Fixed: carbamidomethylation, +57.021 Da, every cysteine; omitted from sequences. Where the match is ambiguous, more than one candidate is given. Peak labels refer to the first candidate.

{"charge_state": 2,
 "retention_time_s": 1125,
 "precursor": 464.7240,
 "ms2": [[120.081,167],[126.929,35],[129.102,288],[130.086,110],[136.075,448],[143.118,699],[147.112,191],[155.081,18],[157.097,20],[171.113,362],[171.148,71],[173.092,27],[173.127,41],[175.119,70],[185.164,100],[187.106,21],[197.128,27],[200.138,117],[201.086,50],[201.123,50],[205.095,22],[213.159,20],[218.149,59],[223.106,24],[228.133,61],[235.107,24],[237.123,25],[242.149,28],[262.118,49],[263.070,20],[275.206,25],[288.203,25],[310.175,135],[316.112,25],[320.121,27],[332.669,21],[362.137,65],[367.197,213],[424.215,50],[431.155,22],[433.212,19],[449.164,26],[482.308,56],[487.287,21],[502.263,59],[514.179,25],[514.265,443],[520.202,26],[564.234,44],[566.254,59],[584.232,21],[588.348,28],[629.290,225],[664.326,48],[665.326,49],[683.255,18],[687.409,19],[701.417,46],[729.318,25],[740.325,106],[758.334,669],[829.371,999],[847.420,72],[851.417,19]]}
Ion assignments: 147.112 -> y1 | 310.175 -> y2 | 367.197 -> y3 | 514.265 -> y4 | 629.290 -> y5 | 758.334 -> y6 | 829.371 -> y7 | 171.113 -> b2 | 129.102 -> y1-H2O | 130.086 -> y1-NH3 | 740.325 -> y6-H2O | 143.118 -> a2 | 173.092 -> internal AE-CO | 201.086 -> internal AE | 205.095 -> internal FG | 316.112 -> internal AED | 320.121 -> internal DFG | 449.164 -> internal EDFG | 120.081 -> Imm-F | 136.075 -> Imm-Y
Candidate sequences:
1. VAEDFGYK	almost certain, 99%
Formula: C43H61N9O14 | Share of listed intensity explained: 75% | Cleavages seen: 7 of 7 | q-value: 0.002 | From protein: Glutamine synthetase (Glul, A0A2B4SH24) | Position in protein: 224-231 | Taxon: Stylophora pistillata | Neutral mass: 927.433 Da | Order not fixed by the main ion series: none

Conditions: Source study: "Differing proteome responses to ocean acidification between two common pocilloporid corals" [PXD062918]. Derived from Stylophora pistillata. Sample conditions: material: whole body tissue; treatment: seawater pCO2 ~940 ppm; time: 62 days; medium: seawater at 28 C; method: Q Exactive HF, label-free. Protease used: trypsin. Fragmented by HCD.